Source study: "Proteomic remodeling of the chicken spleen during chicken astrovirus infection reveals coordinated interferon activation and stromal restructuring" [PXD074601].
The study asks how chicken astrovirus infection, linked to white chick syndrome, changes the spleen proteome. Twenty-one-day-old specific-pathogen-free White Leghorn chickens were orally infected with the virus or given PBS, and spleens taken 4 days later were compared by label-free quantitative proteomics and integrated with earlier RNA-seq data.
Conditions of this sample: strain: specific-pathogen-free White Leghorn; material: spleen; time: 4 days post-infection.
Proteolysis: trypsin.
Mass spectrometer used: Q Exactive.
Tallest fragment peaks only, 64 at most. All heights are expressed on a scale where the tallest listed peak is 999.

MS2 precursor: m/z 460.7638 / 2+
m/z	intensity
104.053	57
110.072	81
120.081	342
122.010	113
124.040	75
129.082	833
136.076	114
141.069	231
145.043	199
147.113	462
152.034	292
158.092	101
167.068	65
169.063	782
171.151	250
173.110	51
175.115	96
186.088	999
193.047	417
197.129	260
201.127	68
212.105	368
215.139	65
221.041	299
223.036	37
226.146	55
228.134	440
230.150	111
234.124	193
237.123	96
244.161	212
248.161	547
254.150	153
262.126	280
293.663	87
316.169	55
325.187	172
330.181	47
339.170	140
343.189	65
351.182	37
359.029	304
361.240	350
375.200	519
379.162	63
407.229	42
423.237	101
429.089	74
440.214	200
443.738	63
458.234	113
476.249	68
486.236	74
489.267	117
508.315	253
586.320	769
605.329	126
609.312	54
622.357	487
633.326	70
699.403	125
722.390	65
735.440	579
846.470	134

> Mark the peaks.
147.113 (y1) | 248.161 (y2) | 508.315 (y4) | 622.357 (y5) | 735.440 (y6) | 186.088 (b2) | 230.150 (y2-H2O) | 605.329 (y5-NH3) | 846.470 (y7-NH3) | 169.063 (b2-NH3) | 158.092 (a2) | 375.200 (INF internal) | 476.249 (NFLT internal) | 120.081 (Imm-F)

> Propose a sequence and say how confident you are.
GQINFLTK [99%]

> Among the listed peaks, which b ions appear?
b2.